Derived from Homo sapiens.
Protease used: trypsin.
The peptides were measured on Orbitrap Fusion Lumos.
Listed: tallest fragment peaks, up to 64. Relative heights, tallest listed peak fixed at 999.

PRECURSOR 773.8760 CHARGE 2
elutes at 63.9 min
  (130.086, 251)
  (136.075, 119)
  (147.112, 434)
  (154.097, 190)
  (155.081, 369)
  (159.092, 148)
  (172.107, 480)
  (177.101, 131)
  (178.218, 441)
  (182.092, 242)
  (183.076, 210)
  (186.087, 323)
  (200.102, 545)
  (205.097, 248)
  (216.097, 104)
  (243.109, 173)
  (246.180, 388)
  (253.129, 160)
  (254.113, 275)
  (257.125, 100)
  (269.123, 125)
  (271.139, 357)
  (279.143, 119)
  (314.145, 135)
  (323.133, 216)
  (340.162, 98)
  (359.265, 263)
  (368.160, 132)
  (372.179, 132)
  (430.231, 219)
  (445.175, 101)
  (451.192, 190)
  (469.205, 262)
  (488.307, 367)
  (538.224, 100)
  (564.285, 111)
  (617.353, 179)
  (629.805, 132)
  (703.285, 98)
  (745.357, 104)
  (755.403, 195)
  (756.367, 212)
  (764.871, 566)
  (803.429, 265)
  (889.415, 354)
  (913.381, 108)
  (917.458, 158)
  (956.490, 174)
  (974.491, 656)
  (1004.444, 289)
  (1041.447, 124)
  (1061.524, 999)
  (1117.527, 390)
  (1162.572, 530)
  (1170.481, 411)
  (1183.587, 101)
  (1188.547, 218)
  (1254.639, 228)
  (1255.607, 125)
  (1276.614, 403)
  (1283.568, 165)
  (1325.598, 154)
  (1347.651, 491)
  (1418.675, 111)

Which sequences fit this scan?
QAANTSGNWEELVK, confident

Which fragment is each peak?
* 130.09 = y1-17
* 147.11 = y1
* 159.09 = imm W
* 172.11 = a2
* 182.09 = b2-18
* 183.08 = b2-17
* 186.09 = internal-AN
* 200.10 = b2
* 216.10 = internal-NT
* 246.18 = y2
* 253.13 = b3-18
* 254.11 = b3-17
* 257.13 = internal-AAN
* 271.14 = b3
* 359.27 = y3
* 368.16 = b4-17
* 372.18 = internal-EEL
* 469.21 = b5-17
* 488.31 = y4
* 617.35 = y5
* 629.81 = y11-18^2
* 764.87 = p-18^2
* 803.43 = y6
* 913.38 = b9-17
* 956.49 = y8-18
* 974.49 = y8
* 1061.52 = y9
* 1162.57 = y10
* 1170.48 = b11-18
* 1276.61 = y11
* 1283.57 = b12-18
* 1347.65 = y12

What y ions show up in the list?
y1, y2, y3, y4, y5, y6, y8, y9, y10, y11 and y12.